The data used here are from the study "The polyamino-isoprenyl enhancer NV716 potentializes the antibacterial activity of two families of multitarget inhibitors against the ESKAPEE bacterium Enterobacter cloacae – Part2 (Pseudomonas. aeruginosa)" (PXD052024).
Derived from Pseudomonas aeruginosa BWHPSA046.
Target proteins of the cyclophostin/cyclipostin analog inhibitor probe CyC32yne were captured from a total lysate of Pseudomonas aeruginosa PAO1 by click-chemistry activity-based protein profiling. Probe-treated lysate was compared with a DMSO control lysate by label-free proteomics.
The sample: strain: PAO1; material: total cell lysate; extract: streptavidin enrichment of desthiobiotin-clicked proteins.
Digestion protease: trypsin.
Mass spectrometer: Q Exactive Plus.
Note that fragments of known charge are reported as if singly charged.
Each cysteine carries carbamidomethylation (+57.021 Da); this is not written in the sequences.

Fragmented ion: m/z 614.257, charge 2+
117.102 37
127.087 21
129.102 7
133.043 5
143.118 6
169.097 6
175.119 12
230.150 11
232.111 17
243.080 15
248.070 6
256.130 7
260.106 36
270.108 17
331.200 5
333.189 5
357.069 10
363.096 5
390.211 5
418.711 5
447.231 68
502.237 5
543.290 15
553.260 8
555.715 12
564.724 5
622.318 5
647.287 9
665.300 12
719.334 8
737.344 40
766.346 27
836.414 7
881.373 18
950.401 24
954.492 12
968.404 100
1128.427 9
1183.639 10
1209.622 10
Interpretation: VCSDTW(+31.99)GGSAR, probability 90%
Theoretical neutral mass: 1226.4986 Da | Bond coverage: 9 of 10 | Protein match: Elongation factor Tu (tufA, P09591) | Residues the ladder does not order: S9-A10
Ions assigned: 175.119 y1, 333.189 y3, 390.211 y4, 447.231 y5, 665.300 y6, 766.346 y7, 881.373 y8, 968.404 y9, 1128.427 y10, 564.724 y10²⁺, 260.106 b2, 647.287 y6-H2O, 950.401 y9-H2O, 555.715 y10-H2O²⁺, 232.111 a2, 248.070 internal CS, 363.096 internal CSD, 133.043 immonium C(cam)